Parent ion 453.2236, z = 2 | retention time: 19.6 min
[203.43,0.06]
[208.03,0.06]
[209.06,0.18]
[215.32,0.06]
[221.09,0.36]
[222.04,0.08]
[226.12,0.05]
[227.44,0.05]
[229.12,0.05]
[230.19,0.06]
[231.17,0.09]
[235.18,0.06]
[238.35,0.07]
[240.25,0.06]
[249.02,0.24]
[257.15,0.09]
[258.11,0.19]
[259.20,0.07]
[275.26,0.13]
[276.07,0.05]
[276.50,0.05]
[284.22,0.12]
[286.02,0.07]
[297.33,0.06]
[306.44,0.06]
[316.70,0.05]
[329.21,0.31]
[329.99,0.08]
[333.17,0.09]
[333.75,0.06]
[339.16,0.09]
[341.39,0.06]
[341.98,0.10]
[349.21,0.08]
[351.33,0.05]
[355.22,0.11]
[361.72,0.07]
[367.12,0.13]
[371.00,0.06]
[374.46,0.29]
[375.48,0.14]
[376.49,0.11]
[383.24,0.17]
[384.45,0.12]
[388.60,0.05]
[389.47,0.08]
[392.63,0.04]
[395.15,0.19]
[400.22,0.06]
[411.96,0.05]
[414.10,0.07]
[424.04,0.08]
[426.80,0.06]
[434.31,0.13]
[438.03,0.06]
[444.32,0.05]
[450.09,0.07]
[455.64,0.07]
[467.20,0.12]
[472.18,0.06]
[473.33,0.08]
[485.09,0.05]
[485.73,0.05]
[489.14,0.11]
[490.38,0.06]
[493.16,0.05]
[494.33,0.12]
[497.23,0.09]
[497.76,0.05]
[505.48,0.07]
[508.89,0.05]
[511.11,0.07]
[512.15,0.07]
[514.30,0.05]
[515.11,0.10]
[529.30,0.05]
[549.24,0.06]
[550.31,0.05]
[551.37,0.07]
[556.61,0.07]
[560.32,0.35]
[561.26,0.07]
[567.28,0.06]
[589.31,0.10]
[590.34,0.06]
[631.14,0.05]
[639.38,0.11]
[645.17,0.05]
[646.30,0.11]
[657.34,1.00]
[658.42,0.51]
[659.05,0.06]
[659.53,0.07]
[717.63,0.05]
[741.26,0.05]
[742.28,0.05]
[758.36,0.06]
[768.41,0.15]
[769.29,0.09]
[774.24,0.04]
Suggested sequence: M(+15.99)TPADVQK (confident, 99%)
Modified residues: oxidation on M1; Formula: C37H64N10O14S; Theoretical neutral mass: 904.4324 Da; Error: +0.3 ppm; Bonds covered: 5 of 7; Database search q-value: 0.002; Observed mass: 904.433 Da; Order not fixed by the main ion series: D5-V6, Q7-K8
Assigned peaks:
* 275.26 = y2 +QK
* 489.14 = y4 +DV
* 560.32 = y5 +A
* 657.34 = y6 +P
* 329.21 = y6(2+)
* 758.36 = y7 +T
* 249.02 = b2 +M(+15.99)T
* 257.15 = y2-18
* 258.11 = y2-17
* 639.38 = y6-18
* 231.17 = b2-18
* 742.28 = b7-17
* 221.09 = a2
* 561.26 = y5 M+1
* 658.42 = y6 M+1

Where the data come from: Species of origin: Arabidopsis thaliana. Recorded for this sample: genotype: DCS6 overexpression (YFP tag); treatment: immunoprecipitation bait DCS6 (YFP tag). The digest was prepared with trypsin. MS/MS on Orbitrap Fusion, fragmentation by HCD. Expect fragment mass errors of up to 0.5 m/z.